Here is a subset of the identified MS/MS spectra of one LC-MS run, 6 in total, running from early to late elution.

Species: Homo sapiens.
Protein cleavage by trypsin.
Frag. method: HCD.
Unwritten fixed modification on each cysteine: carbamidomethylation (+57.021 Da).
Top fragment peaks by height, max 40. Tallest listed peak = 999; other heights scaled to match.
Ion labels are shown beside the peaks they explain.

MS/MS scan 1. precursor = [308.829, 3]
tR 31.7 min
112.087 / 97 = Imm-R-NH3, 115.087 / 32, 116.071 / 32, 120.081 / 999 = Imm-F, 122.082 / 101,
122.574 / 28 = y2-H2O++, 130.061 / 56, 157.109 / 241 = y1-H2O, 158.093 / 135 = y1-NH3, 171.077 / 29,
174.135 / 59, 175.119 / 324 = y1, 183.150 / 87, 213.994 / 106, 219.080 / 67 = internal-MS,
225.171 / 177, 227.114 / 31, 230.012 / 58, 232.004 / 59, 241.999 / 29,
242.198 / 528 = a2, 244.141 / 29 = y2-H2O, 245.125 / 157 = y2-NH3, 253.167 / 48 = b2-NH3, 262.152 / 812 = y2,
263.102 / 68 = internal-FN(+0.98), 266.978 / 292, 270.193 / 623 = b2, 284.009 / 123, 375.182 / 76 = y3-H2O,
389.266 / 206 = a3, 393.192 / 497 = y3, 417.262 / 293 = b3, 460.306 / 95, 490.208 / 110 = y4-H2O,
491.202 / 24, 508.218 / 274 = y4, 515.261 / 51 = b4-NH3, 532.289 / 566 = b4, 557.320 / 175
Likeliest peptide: RIFN(+0.98)MSR (0.99)
Elemental formula: C39H65N13O11S
Monoisotopic mass: 923.4647 Da
Bonds covered: 5 of 6
Protein: Heparan sulfate glucosamine 3-O-sulfotransferase 2 (HS3ST2, Q9Y278)
Residues: 190-196

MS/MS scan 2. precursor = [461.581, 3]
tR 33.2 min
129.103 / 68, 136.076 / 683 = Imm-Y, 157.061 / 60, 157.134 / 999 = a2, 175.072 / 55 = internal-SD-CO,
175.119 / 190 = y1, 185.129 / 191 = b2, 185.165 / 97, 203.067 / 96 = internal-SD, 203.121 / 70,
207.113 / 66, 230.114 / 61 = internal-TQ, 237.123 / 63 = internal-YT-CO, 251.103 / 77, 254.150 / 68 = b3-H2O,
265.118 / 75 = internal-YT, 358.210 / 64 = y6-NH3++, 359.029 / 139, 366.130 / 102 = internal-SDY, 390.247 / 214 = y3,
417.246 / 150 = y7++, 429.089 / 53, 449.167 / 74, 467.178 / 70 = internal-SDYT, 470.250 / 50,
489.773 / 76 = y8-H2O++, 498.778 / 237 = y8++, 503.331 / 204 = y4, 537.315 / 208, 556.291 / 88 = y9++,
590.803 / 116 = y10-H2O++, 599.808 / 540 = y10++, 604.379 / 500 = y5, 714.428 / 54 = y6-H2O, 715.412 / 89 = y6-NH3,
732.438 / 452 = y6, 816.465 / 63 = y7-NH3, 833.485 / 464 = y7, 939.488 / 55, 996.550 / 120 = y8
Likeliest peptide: AISDYTQTLSKR (0.99)
Elemental formula: C59H99N17O21
Monoisotopic mass: 1381.7201 Da
Bonds covered: 9 of 11

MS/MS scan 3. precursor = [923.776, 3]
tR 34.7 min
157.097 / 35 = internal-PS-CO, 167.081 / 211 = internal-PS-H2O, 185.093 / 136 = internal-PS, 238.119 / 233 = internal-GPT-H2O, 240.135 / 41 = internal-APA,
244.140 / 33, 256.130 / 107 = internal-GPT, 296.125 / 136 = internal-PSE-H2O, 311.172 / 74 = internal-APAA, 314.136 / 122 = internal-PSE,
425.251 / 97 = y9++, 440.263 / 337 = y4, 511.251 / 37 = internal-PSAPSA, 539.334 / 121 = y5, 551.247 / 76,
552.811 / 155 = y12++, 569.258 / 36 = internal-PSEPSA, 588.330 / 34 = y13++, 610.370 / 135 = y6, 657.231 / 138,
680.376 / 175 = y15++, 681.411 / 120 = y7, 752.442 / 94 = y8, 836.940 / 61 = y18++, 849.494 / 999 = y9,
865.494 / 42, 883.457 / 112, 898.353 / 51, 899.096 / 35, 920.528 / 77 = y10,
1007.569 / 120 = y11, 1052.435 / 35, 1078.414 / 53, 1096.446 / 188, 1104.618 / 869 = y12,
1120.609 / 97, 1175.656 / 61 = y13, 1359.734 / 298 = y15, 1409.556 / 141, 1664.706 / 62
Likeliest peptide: (+42.01)-SRPCDPSGPTPSEPSAPSAPAAAVPAPR (0.90)
Elemental formula: C117H185N35O41S
Monoisotopic mass: 2768.3188 Da
Bonds covered: 12 of 27
Protein: Heparan sulfate glucosamine 3-O-sulfotransferase 2 (HS3ST2, Q9Y278)
Residues: 70-97

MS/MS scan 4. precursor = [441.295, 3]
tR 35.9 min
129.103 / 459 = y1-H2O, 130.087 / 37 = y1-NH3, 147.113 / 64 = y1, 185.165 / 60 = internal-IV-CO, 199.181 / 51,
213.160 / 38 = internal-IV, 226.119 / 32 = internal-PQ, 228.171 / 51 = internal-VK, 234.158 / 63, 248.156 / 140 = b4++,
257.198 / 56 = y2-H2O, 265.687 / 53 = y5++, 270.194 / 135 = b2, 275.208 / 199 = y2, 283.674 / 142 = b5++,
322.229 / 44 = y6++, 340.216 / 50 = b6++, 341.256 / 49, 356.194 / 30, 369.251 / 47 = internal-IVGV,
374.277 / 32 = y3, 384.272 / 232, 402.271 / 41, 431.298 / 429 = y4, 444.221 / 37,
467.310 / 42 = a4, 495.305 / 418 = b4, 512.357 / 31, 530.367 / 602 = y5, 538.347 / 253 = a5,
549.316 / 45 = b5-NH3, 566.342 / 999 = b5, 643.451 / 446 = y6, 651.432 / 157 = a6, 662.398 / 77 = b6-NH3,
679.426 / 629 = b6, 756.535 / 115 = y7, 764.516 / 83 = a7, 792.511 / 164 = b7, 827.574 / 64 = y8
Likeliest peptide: RLPQALIVGVKK (0.99)
Elemental formula: C61H112N18O14
Monoisotopic mass: 1320.8605 Da
Bonds covered: 9 of 11
Protein: Heparan sulfate glucosamine 3-O-sulfotransferase 2 (HS3ST2, Q9Y278)
Residues: 113-124

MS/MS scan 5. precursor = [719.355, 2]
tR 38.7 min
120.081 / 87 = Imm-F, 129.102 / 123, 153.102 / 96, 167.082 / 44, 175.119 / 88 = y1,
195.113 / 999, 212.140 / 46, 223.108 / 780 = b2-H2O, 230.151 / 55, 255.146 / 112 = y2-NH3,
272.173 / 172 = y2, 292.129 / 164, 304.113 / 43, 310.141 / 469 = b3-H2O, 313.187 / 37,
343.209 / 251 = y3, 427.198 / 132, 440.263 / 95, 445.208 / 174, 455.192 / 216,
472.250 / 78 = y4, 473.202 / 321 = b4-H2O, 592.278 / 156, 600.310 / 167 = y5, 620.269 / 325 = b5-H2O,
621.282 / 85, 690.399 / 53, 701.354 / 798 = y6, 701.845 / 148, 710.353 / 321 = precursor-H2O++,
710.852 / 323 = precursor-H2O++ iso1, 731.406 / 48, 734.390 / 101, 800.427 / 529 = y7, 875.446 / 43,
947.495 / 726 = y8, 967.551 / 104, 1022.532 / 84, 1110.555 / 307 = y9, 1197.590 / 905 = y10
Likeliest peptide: (+42.01)-TPSYFVTQEAPR (0.99)
Elemental formula: C65H96N16O21
Monoisotopic mass: 1436.6936 Da
Bonds covered: 10 of 11
Protein: Heparan sulfate glucosamine 3-O-sulfotransferase 2 (HS3ST2, Q9Y278)
Residues: 178-189

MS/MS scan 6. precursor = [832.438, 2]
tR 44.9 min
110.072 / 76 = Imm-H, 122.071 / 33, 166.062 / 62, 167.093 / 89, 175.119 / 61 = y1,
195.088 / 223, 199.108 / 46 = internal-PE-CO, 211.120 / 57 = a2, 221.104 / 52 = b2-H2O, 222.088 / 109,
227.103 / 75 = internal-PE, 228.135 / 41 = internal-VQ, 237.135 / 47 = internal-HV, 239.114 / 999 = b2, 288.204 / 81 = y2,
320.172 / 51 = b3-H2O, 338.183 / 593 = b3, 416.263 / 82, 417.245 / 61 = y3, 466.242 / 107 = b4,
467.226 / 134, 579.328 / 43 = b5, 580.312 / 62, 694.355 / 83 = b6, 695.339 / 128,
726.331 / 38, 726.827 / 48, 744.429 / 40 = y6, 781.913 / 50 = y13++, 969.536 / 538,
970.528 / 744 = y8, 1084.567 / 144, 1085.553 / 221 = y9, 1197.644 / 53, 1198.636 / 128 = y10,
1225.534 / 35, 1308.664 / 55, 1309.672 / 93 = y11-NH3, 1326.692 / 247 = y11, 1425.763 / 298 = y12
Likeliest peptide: THVQIDPEVIDQ(+0.98)LR (0.95) or THVQ(+0.98)IDPEVIDQLR (0.05)
Elemental formula: C72H118N20O25
Monoisotopic mass: 1662.8577 Da
Bonds covered: 10 of 13
Protein: Heparan sulfate glucosamine 3-O-sulfotransferase 2 (HS3ST2, Q9Y278)
Residues: 333-346